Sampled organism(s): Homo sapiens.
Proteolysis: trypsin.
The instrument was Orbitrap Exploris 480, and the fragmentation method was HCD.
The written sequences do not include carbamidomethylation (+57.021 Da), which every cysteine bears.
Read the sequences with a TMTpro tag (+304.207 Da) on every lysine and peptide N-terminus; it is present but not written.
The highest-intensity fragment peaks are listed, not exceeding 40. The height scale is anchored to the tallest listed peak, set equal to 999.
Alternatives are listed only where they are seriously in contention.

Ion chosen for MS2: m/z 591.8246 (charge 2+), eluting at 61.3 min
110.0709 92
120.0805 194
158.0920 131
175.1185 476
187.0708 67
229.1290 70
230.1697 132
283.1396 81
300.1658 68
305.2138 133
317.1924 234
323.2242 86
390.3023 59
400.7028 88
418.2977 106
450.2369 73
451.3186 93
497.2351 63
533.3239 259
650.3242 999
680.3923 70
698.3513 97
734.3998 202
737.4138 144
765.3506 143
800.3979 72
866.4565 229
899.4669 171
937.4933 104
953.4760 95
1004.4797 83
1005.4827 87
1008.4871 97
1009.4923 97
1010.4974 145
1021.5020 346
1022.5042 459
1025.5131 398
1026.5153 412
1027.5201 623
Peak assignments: 175.1185 -> y1 +R, 317.1924 -> y3 +AA, 650.3242 -> y6 +FGE, 765.3506 -> y7 +D, 418.2977 -> b1 +I, 533.3239 -> b2 +D, 680.3923 -> b3 +F, 737.4138 -> b4 +G, 866.4565 -> b5 +E, 937.4933 -> b6 +A, 158.0920 -> y1-17, 229.1290 -> y2-17, 300.1658 -> y3-17, 390.3023 -> a1, 187.0708 -> internal GE, 120.0805 -> imm F, 305.2138 -> intact tag
Best match: IDFGEAAR 0.99
Calculated mass: 1181.6365 Da
Mass error: -1.6 ppm
Matched intensity: 46%
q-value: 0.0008
Taxon: Homo sapiens
Residues the ladder does not order: none